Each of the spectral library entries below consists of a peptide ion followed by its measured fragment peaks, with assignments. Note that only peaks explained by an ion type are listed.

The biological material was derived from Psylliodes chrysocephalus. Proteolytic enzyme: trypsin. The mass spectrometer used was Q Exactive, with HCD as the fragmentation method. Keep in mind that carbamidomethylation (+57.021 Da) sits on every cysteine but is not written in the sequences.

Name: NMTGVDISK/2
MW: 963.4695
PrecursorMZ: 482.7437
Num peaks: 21
72.081 236 V immonium
74.061 159 T immonium
84.081 244 K-NH3 immonium
86.097 480 L/I immonium
87.056 288 a1+
88.040 469 D immonium
104.053 300 M immonium
129.102 533 y1-H2O+
130.087 365 y1-NH3+
147.113 500 y1+
218.096 999 a2+
229.064 254 b2-NH3+
234.145 406 y2+
246.091 459 b2+
272.124 78 internal-GVD
347.139 65 b3+
347.229 205 y3+
373.170 201 internal-TGVD
462.254 256 y4+
618.347 452 y6+
719.394 878 y7+
Confidence in the match: 99%

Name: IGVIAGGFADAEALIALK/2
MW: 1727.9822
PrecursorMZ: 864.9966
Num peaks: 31
120.081 346 F immonium
129.103 169 y1-H2O+
130.086 81 y1-NH3+
143.118 73 a2+
147.113 131 y1+
157.134 93 internal-IA-CO
171.113 229 b2+
185.129 120 internal-IA
185.165 114 internal-VI-CO
213.160 83 internal-VI
242.150 163 internal-IAG
260.197 97 y2+
270.181 999 b3+
299.172 69 internal-IAGG
313.224 152 y3-H2O+
331.233 168 y3+
341.218 508 internal-GVIA
355.273 192 a4+
383.267 102 b4+
426.309 86 y4-H2O+
444.319 141 y4+
557.402 67 y5+
628.443 92 y6+
828.529 96 y8+
943.551 159 y9+
1014.586 254 y10+
1161.659 114 y11+
1218.672 195 y12+
1275.694 612 y13+
1346.731 543 y14+
1459.810 80 y15+
Confidence in the match: 99%

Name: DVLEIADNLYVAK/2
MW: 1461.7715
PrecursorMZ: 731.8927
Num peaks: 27
129.102 146 y1-H2O+
130.086 61 y1-NH3+
136.076 198 Y immonium
147.113 148 y1+
187.108 697 a2+
200.139 50 y2-H2O+
201.123 51 y2-NH3+
215.103 999 b2+
215.138 246 internal-LE-CO
218.150 226 y2+
243.134 663 internal-LE
301.114 47 internal-ADN
317.218 185 y3+
328.186 454 b3+
343.161 76 internal-DNL
356.218 64 internal-LEI
414.197 99 internal-IADN
457.229 400 b4+
480.282 186 y4+
506.221 49 internal-DNLY
593.370 47 y5+
707.410 100 y6+
822.436 213 y7+
893.472 648 y8+
1006.557 484 y9+
1135.597 275 y10+
1248.690 97 y11+
Confidence in the match: 99%

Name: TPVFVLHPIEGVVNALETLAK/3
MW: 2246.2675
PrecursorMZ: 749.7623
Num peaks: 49
169.134 555 internal-PV-CO
171.113 834 a2+
183.149 410 internal-PI-CO
197.128 383 internal-PV
199.108 719 b2+
211.144 212 internal-PI
218.150 276 y2+
247.144 145 internal-VF
251.151 215 internal-LH
280.166 157 b3-H2O+
298.176 671 b3+
331.235 150 y3+
344.197 165 internal-PVF
350.219 216 internal-VLH
397.206 176 internal-PIEG
397.731 183 b7++
432.283 320 y4+
445.243 236 b4+
497.285 412 internal-FVLH
502.800 150 b9++
544.318 184 b5+
561.324 300 y5+
567.321 178 b10++
595.833 523 b11++
645.368 185 b12++
657.398 199 b6+
674.411 383 y6+
693.409 169 internal-PVFVLH
727.422 244 y14++
745.446 473 y7+
766.463 198 a7+
776.439 163 b7-H2O+
786.942 145 y15-H2O++
787.438 352 b15++
794.454 398 b7+
795.943 229 y15++
796.444 253 y15++ iso1
859.488 750 y8+
958.553 490 y9+
959.550 525 y9+ iso1
975.558 652 y18++
976.054 999 y18++ iso1
1025.091 395 y19++
1025.589 615 y19++ iso1
1114.645 289 y11+
1190.663 260 b11+
1243.691 390 y12+
1289.725 273 b12+
1453.823 685 y14+
Confidence in the match: 99%